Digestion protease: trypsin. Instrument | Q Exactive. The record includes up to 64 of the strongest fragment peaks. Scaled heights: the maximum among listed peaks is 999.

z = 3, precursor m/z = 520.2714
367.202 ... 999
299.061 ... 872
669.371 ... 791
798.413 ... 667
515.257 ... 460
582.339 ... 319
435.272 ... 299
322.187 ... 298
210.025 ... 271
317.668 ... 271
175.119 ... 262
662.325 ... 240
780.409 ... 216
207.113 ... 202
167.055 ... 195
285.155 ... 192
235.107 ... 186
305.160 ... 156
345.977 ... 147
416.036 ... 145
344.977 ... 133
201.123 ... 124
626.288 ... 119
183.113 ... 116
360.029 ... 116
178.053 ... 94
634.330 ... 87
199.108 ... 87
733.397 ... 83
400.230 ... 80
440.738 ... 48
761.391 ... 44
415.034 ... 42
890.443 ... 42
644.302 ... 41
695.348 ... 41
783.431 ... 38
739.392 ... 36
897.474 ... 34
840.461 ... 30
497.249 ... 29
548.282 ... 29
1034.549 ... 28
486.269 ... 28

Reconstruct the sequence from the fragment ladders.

The precursor has m/z 520.2714 and charge 3+, which gives a neutral mass of 1557.792 Da.

Series: y; read from: C-terminus; start: water plus a proton (19.018):
y1 175.119: +156.101 = R
y2 322.187: +147.068 = F
y3 435.272: +113.085 = L/I
y4 582.339: +147.067 = F
y5 669.371: +87.032 = S
y6 798.413: +129.042 = E
y7 897.474: +99.061 = V
Last y ion to MH+: 661.33 = an unread stretch

Series: b; read from: N-terminus; start: a proton (1.007):
b? 400.230: +399.223 = an unread stretch
b? 515.257: +115.027 = D
b? 662.325: +147.068 = F
b? 761.391: +99.066 = V
b? 890.443: +129.052 = E

That gives {399.223}DFVESFLFR; these steps do not settle the rest. Each L may be isoleucine.

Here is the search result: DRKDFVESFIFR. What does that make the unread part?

DRK accounts for the 399.223 gap (calc. 399.223).
The peptide's calculated mass is 1557.794 Da.

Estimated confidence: high
Annotation:
669.371  y5
798.413  y6
515.257  b4
582.339  y4
435.272  y3
322.187  y2
175.119  y1
662.325  b5
780.409  y6-H2O
207.113  internal-SF-CO
235.107  internal-SF
305.160  y2-NH3
634.330  a5
733.397  a6
400.230  b3
761.391  b6
890.443  b7
897.474  y7
497.249  b4-H2O